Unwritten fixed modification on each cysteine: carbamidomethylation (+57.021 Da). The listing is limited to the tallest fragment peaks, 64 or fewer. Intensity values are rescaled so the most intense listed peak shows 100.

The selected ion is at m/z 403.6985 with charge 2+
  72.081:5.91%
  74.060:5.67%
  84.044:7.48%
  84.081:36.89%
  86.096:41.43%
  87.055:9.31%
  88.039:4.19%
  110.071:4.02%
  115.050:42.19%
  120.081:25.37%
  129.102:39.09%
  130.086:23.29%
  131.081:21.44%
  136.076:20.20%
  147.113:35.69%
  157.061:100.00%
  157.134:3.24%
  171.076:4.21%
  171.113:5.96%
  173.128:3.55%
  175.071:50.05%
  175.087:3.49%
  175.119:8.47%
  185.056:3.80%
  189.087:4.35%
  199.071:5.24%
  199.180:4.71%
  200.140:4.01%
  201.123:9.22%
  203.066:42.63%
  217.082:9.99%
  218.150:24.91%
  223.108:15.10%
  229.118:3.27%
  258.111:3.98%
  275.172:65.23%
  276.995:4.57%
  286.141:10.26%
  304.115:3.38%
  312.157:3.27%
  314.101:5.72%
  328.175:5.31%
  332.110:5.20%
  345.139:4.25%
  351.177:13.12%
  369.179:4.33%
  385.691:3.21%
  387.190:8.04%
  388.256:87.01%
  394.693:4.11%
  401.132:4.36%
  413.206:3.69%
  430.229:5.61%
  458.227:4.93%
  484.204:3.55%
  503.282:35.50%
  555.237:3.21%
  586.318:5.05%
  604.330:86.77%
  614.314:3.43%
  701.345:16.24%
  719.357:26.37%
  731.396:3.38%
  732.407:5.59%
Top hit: SDTDLGAK
Confidence in the match: secure, 99%
Molecular formula: C32H55N9O15; Bonds covered: 7 of 7; Precursor neutral mass: 805.382 Da; Residues whose order the peaks leave open: none
Ions assigned: 74.060 is Imm-T; 84.081 is Imm-K-NH3; 86.096 is Imm-L/I; 88.039 is Imm-D; 129.102 is y1-H2O; 130.086 is y1-NH3; 147.113 is y1; 171.113 is internal LG; 175.071 is a2; 185.056 is b2-H2O; 189.087 is internal DT-CO; 199.071 is internal DT-H2O; 200.140 is y2-H2O; 201.123 is y2-NH3; 203.066 is b2; 217.082 is internal DT; 218.150 is y2; 229.118 is internal DL; 275.172 is y3; 286.141 is internal DLG; 304.115 is b3; 314.101 is internal DTD-H2O; 332.110 is internal DTD; 351.177 is y7-H2O^2; 387.190 is internal TDLG; 388.256 is y4; 394.693 is parent-H2O^2; 401.132 is b4-H2O; 503.282 is y5; 586.318 is y6-H2O; 604.330 is y6; 701.345 is y7-H2O; 719.357 is y7

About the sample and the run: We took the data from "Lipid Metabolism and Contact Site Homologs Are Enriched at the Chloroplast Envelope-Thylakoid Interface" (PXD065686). This sample is of Lathyrus oleraceus origin. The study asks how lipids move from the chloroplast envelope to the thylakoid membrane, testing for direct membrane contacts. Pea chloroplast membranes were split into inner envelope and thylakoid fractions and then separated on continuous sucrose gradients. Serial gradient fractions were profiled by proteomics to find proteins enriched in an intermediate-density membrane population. Experimental condition: material: chloroplast membrane fraction; extract: sucrose gradient membrane fraction, in-gel tryptic digest. enzyme=trypsin. Source instrument: Orbitrap Eclipse.